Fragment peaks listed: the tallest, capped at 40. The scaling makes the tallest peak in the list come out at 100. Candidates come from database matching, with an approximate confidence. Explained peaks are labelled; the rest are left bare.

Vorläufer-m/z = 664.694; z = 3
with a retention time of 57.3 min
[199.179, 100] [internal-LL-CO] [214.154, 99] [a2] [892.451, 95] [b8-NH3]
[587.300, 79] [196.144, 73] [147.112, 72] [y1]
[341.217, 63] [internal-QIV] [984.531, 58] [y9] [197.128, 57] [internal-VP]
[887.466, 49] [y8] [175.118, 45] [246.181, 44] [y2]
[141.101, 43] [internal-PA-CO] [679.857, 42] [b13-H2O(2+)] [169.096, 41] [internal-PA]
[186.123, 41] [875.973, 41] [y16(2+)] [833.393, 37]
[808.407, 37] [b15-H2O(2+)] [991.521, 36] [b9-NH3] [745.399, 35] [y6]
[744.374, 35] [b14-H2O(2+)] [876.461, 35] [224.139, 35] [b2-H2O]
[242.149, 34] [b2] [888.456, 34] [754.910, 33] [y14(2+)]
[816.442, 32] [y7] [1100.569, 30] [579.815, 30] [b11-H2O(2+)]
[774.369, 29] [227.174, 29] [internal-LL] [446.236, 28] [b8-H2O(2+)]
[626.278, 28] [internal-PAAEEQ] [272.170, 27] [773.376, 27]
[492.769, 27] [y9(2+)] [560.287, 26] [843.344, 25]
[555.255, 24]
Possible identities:
#1 QLLEGRPDVPAAEEQIVK | 0.90
Elemental formula: C87H146N24O29
Cleavages seen: 8 of 17
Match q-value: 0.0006
Species: Nitrospira moscoviensis
Measured neutral mass: 1991.060 Da

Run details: Organism: Nitrospira moscoviensis. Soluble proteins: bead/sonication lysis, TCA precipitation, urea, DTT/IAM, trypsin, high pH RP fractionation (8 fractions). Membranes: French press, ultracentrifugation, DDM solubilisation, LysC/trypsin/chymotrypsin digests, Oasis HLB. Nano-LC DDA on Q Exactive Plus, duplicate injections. Recorded for this sample: run type: fraction series; strain: M-1; genome: NZ_CP011801.1; material: cells; medium: NOB mineral salts medium with nitrite; setting: membrane bioreactor, steady state; extract: soluble protein fraction, high pH reversed-phase fractionated; fraction: high pH fraction 3. Enzymatic digestion was performed using trypsin.